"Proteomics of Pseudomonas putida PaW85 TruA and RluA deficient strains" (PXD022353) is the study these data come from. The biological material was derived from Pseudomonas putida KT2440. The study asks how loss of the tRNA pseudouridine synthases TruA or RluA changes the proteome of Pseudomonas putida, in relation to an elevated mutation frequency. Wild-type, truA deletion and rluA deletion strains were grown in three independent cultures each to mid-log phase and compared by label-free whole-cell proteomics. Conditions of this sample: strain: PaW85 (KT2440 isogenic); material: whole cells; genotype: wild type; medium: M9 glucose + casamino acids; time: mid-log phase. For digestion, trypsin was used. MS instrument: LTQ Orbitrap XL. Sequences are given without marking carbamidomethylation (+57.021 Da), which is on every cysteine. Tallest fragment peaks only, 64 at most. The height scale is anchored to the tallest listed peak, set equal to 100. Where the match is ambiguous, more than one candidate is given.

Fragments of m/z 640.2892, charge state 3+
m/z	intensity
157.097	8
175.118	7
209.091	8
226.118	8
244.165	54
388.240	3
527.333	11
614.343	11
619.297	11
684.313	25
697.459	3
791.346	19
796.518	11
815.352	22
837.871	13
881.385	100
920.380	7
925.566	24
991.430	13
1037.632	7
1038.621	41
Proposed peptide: HSLSCVMIAEGDGQMQR (highly likely)
Modified residues: only the fixed ones
Molecular formula: C76H127N25O27S3
Calculated monoisotopic mass: 1917.8495 Da
Share of listed intensity explained: 26%
Backbone bonds with an ion: 7 of 16
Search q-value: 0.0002
Species: Pseudomonas putida
Stretches of unproven order: H1-V6, G11-D12, G13-Q16
Marked peaks: 175.118 is y1 | 619.297 is y5 | 684.313 is b6 | 791.346 is y7 | 815.352 is b7 | 920.380 is y8 | 991.430 is y9